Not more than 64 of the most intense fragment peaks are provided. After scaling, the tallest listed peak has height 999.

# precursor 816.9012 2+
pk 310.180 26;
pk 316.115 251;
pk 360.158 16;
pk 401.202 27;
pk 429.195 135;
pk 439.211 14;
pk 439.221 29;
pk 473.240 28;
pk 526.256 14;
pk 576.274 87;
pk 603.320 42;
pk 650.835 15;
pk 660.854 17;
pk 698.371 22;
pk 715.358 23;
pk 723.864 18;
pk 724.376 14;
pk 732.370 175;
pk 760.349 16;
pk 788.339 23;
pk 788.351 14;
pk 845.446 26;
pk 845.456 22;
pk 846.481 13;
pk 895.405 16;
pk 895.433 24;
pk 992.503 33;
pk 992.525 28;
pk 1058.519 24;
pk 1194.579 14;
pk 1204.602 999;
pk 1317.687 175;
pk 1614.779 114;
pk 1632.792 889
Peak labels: 310.180 [y(2)], 316.115 [b(3)], 360.158 [int. PDF], 401.202 [a(4)], 429.195 [b(4)], 439.221 [y(3)], 473.240 [int. LPDF], 526.256 [b(5)], 576.274 [y(4)], 650.835 [y(11)-NH3++], 715.358 [y(12)-NH3++], 723.864 [y(12)++], 732.370 [y(6)], 760.349 [a(7)], 788.351 [b(7)], 845.456 [y(7)], 992.525 [y(8)], 1194.579 [b(11)], 1204.602 [y(10)], 1317.687 [y(11)], 1632.792 [prec]
Call: GEELPDFIGVHEYK, probability 0.99
Mods: none
Monoisotopic mass: 1631.7831 Da
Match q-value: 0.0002
Protein: Uncharacterized protein (A0A6M4B789)
Residues whose order the peaks leave open: G1-E2, G9-V10, Y13-K14

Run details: Digestion was done with trypsin. Measurements were performed with timsTOF HT as the instrument.